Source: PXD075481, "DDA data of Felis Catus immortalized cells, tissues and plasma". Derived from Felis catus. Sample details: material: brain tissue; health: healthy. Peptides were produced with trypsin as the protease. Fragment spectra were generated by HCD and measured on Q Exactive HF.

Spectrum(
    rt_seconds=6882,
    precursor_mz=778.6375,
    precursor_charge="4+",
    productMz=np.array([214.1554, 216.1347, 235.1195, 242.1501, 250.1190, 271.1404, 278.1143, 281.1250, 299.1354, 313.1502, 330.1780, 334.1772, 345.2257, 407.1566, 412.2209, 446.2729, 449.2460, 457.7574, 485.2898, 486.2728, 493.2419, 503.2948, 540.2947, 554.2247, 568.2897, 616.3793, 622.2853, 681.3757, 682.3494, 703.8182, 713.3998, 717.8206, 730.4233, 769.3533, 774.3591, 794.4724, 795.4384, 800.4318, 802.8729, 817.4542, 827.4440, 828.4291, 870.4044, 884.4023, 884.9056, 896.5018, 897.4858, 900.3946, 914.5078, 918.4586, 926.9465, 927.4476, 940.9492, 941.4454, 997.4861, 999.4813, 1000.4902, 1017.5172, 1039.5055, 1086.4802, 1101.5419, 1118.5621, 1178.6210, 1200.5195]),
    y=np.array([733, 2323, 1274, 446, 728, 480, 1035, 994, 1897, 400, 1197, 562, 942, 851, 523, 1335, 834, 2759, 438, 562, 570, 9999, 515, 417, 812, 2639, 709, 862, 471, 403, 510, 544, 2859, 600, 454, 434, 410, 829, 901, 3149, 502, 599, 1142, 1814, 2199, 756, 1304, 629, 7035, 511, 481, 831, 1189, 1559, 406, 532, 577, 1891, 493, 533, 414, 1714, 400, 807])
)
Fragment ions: y3 345.2257, y4 446.2729, y5 503.2948, y6 616.3793, y7 730.4233, y8 817.4542, y9 914.5078, y9(2+) 457.7574, y10 1017.5172, y11 1118.5621, b2 216.1347, b3 330.1780, b4 493.2419, b5 622.2853, b6 769.3533, b7 900.3946, b8 1086.4802, b9 1200.5195, b11(2+) 717.8206, b12(2+) 774.3591, b13(2+) 802.8729, b14(2+) 884.4023, b15(2+) 940.9492, b16(2+) 997.4861, y5-NH3 486.2728, y7-NH3 713.3998, y8-NH3 800.4318, y9-H2O 896.5018, y9-NH3 897.4858, y9-NH3(2+) 449.2460, y10-NH3 1000.4902, y11-NH3 1101.5419, b3-NH3 313.1502, b17-NH3(2+) 1039.5055, internal PH 235.1195, internal NY-CO 250.1190, internal NY 278.1143, internal PSN-H2O 281.1250, internal PSN 299.1354, internal LGY 334.1772, internal NYE 407.1566, internal PSNL 412.2209, internal NYEF 554.2247, internal PHLGY 568.2897, internal PHLGYI 681.3757, b14(2+) 13C 884.9056, b15(2+) 13C 941.4454
Assignment: SKNYEFMWNPHLGYILTCPSNLGTGLR 99%
Elemental formula: C141H211N37O39S2
Calculated monoisotopic mass: 3110.5106 Da
Precursor mass error: +3.3 ppm
Cleavages seen: 22 of 26
Protein: Creatine kinase B-type (CKB, A0ABI7XBY7)
Residues: 349-375
Organism: Felis catus